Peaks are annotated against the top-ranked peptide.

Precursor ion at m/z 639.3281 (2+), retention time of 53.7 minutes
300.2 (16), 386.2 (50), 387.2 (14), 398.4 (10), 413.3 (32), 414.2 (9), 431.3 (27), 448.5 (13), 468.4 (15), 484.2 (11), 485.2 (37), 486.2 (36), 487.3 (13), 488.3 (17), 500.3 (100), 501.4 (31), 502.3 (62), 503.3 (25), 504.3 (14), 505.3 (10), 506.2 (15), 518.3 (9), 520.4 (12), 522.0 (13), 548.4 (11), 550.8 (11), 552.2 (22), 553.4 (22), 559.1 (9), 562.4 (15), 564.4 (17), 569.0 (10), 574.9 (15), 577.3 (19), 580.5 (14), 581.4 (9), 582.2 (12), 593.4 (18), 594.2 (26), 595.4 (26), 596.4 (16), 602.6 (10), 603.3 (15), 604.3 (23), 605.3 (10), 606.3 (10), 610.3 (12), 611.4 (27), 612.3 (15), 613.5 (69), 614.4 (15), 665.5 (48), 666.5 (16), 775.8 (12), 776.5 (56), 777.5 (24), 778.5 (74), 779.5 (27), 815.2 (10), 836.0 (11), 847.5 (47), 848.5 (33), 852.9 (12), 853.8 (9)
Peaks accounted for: [(386.2, "y4"), (500.3, "y5 +N"), (613.5, "y6 +I"), (776.5, "y7 +Y"), (847.5, "y8 +A"), (431.3, "b4"), (502.3, "b5 +A"), (665.5, "b6 +Y"), (778.5, "b7 +I"), (300.2, "b3-H2O"), (413.3, "b4-H2O"), (484.2, "b5-H2O"), (387.2, "y4 isotope"), (414.2, "b4-H2O isotope"), (501.4, "y5 isotope"), (503.3, "b5 isotope"), (614.4, "y6 isotope"), (666.5, "b6 isotope"), (777.5, "y7 isotope"), (779.5, "b7 isotope"), (848.5, "y8 isotope")]
Best hit: (ac)-STSLAYINPGGR
Assignment confidence: 0.99
Elemental formula: C55H88N16O19 | Calculated monoisotopic mass: 1276.6412 Da | Precursor mass error: +0.4 ppm | Neutral mass: 1276.642 Da | Order not fixed by the main ion series: S1-L4, P9-R12

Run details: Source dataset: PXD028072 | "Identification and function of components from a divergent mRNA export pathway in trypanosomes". Origin (species): Trypanosoma cruzi Dm28c. The sample: strain: Dm28c; genotype: wild type. The sample was digested using trypsin. For these measurements the instrument was LTQ Orbitrap XL ETD. Fragment m/z values are accurate only to about 0.5.